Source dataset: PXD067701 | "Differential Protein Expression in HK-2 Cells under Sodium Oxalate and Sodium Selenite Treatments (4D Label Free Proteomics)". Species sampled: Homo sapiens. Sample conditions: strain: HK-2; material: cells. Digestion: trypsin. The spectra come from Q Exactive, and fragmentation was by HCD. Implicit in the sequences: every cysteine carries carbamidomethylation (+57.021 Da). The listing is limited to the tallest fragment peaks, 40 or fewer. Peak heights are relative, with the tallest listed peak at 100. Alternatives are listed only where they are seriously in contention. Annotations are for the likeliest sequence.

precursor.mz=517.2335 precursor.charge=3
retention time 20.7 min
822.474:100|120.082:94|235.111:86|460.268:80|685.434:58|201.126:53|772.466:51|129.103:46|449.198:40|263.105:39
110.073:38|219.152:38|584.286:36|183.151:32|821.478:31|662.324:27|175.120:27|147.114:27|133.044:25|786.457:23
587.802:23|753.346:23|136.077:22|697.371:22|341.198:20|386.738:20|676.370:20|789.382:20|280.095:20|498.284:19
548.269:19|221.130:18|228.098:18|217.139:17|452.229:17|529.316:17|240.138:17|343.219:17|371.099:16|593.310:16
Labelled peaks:
- imm(H), 110.073
- imm(F), 120.082
- imm(C(cam)), 133.044
- y1, 175.120
- y3, 449.198
- y4, 548.269
Candidate sequences:
1. ACDHLSGFNVCNR: weak
Precursor neutral mass: 1548.679 Da